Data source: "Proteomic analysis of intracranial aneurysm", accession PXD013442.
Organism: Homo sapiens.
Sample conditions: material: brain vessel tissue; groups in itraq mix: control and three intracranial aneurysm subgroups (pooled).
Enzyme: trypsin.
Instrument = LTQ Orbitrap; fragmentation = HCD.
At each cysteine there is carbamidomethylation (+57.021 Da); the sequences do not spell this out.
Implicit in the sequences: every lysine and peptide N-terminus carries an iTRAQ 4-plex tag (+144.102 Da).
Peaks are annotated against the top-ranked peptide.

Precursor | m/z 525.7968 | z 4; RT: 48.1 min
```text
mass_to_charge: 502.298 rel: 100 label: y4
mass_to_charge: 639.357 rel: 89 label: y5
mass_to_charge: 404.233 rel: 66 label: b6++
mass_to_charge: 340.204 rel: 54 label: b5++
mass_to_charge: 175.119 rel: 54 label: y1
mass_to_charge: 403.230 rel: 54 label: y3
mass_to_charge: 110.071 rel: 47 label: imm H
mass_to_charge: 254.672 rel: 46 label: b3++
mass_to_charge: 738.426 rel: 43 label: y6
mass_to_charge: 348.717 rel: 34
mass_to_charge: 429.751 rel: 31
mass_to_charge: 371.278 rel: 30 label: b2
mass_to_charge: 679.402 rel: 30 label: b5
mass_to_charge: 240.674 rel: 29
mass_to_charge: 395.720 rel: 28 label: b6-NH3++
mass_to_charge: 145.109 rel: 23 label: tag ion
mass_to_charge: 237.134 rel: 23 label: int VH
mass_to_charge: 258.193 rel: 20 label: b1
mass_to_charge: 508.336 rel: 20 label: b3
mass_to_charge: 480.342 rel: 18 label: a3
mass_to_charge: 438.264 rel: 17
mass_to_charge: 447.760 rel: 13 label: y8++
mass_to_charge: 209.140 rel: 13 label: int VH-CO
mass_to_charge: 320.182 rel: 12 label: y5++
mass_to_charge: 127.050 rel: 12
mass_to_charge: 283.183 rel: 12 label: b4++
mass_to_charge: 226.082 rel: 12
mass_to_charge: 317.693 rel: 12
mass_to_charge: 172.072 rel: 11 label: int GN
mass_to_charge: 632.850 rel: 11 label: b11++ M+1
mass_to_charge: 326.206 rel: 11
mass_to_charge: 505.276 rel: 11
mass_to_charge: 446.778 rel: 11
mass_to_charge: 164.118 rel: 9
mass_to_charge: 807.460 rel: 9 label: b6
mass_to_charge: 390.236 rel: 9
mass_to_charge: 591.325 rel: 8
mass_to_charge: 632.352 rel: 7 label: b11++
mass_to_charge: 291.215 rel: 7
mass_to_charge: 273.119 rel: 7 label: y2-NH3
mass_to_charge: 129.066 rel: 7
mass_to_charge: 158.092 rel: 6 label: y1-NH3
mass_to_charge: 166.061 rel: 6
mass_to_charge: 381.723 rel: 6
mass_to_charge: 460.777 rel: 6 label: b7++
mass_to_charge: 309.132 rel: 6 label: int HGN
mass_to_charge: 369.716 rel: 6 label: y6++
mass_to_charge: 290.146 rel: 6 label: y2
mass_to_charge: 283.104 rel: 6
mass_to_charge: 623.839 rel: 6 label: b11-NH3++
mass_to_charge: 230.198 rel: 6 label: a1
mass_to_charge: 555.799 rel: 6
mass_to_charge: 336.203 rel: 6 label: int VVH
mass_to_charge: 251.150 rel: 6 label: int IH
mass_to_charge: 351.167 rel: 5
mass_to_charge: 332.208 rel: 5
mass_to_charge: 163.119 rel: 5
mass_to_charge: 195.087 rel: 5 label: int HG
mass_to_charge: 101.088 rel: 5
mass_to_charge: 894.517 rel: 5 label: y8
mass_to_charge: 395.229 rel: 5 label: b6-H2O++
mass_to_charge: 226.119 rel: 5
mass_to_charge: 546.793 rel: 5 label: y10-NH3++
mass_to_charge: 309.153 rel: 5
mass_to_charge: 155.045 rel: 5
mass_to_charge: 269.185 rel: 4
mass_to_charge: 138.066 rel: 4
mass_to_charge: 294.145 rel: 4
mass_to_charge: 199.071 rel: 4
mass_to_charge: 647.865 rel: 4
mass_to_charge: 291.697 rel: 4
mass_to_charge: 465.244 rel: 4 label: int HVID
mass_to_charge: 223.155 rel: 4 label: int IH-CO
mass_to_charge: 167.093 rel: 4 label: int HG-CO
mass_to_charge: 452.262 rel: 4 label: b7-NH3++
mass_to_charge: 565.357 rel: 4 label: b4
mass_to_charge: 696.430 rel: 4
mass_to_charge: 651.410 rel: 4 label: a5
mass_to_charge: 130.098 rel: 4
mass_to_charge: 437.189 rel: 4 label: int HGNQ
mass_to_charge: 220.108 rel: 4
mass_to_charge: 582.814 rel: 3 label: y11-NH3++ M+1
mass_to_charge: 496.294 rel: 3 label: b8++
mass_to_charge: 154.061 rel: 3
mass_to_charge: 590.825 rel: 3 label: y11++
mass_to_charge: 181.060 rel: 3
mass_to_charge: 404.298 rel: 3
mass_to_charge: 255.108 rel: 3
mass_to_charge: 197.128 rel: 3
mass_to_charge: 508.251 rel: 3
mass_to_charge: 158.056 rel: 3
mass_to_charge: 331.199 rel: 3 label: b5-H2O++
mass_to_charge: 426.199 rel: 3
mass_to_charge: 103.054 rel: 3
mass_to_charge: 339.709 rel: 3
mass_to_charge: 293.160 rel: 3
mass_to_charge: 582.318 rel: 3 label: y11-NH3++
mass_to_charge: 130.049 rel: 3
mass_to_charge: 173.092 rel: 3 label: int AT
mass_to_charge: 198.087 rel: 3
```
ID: IIHGNQIATNGVVHVIDR
Match probability: 0.99
Modifications: only the fixed ones
Formula: C89[13C]3H154N29[15N]O26
Calculated monoisotopic mass: 2099.1722 Da
Explained intensity: 73%
Bonds covered: 16 of 17
Source protein: Periostin (POSTN, Q15063)
Taxon: Homo sapiens
Measured neutral mass: 2099.158 Da